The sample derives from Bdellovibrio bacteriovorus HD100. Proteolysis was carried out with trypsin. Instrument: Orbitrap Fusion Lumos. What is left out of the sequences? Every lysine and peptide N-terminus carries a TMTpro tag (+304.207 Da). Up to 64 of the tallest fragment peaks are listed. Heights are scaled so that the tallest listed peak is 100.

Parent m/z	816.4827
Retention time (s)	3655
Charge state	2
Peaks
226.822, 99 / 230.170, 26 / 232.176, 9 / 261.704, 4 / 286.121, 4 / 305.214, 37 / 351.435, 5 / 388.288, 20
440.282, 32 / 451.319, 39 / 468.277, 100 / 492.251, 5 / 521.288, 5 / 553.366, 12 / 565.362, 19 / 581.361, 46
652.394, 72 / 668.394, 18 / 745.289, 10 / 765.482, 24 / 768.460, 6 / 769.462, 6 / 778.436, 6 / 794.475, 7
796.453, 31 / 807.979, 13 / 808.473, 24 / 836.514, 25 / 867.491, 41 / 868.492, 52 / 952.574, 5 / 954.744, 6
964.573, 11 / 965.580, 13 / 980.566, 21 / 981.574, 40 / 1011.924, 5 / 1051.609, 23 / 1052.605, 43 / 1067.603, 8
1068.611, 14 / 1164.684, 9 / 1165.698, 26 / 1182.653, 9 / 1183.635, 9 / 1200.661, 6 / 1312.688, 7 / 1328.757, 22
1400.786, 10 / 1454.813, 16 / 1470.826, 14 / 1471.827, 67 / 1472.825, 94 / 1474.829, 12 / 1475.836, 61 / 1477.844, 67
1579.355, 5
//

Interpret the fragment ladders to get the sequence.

Precursor neutral mass is 1630.951 Da (m/z 816.4827, charge state 2+).

y-ion ladder, read starting at the C-terminus, from H2O plus a proton (19.018):
y1 451.319: +432.301 = K(+304.21)
y2 565.362: +114.043 = N
y3 652.394: +87.032 = S
y4 765.482: +113.088 = L/I
y5 836.514: +71.032 = A
y6 964.573: +128.059 = Q
y7 1051.609: +87.036 = S
y8 1164.684: +113.075 = L/I
Difference between MH+ and the last y ion: 467.27 = Y with the terminal +304.21

The b-ion series, read from the N-terminus, with a start of 1.007 (one proton):
b1 468.277: +467.270 = Y with the terminal +304.21
b2 581.361: +113.084 = L/I
b3 668.394: +87.033 = S
b4 796.453: +128.059 = Q
b5 867.491: +71.038 = A
b6 980.566: +113.075 = L/I
b7 1067.603: +87.037 = S
What remains between the final b ion and the whole peptide (MH+, less water)? 546.34 = perhaps K(+304.21) + N (order unknown)

YISQAISNK matches; calculated mass 1630.954 Da. Note that the steps do not separate L from I.

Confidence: 99%
Matched peaks: intact tag 305.214, a1 440.282, y1 451.319, b1 468.277, a2 553.366, y2 565.362, b2 581.361, y3 652.394, b3 668.394, y4 765.482, a4 768.460, b4-H2O 778.436, b4 796.453, y5 836.514, b5 867.491, a6 952.574, y6 964.573, y6 iso1 965.580, b6 980.566, y7 1051.609, b7 1067.603, y8 1164.684